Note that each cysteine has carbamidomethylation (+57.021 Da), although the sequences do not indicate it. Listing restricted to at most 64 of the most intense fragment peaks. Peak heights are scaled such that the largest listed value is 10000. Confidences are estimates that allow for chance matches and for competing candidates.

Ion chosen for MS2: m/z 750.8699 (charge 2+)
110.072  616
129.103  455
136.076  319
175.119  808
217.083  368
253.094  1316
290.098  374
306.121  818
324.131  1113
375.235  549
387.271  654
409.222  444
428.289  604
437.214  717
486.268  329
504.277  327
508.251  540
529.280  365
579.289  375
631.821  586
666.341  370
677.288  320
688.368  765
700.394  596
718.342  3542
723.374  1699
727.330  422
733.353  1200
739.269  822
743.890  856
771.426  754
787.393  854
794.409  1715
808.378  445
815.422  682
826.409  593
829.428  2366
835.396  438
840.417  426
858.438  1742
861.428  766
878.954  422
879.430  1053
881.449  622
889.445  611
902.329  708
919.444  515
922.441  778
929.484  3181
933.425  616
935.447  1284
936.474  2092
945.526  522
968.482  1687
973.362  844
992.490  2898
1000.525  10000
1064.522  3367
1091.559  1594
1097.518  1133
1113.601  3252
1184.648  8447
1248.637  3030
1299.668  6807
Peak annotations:
ion	m/z
y1	175.119
y3	387.271
y5	688.368
y7	922.441
y9	1064.522
y11	1248.637
b2	253.094
b3	324.131
b4	437.214
b5	508.251
b6	579.289
y8-CH4SO	929.484
y9-CH4SO	1000.525
y10-CH4SO	1113.601
y11-CH4SO	1184.648
y12-CH4SO	1299.668
b3-H2O	306.121
a4	409.222
Imm-H	110.072
Leading candidate: HDAIAASM[Oxidation]WDLVR [99%]
Theoretical neutral mass: 1499.7191 Da
Explained intensity: 53%
Cleavages seen: 8 of 12
Measured neutral mass: 1499.725 Da
Stretches of unproven order: H1-D2, S7-M8, W9-D10, L11-V12

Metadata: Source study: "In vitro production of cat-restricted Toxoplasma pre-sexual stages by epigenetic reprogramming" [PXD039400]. The study covers Homo sapiens and Toxoplasma gondii RH. The study tests whether the transcription factors AP2XII-1 and AP2XI-2 repress merozoite genes in Toxoplasma tachyzoites. Human fibroblasts were infected with an RH strain in which both factors carry auxin-inducible degrons. The cells were treated with indole-3-acetic acid for 24, 32 or 48 h or mock-treated, and whole-proteome changes were measured in three biological replicates per condition. Conditions of this sample: strain: RH AP2XII-1 mAID / AP2XI-2 mAID; material: infected human foreskin fibroblast cells; genotype: AP2XII-1 and AP2XI-2 conditional double knockdown (auxin-inducible degron); treatment: indole-3-acetic acid (AP2 depletion); time: 48 h; medium: DMEM with 10% fetal bovine serum. Protease used: trypsin. The mass spectrometer used for acquisition was Q Exactive HF.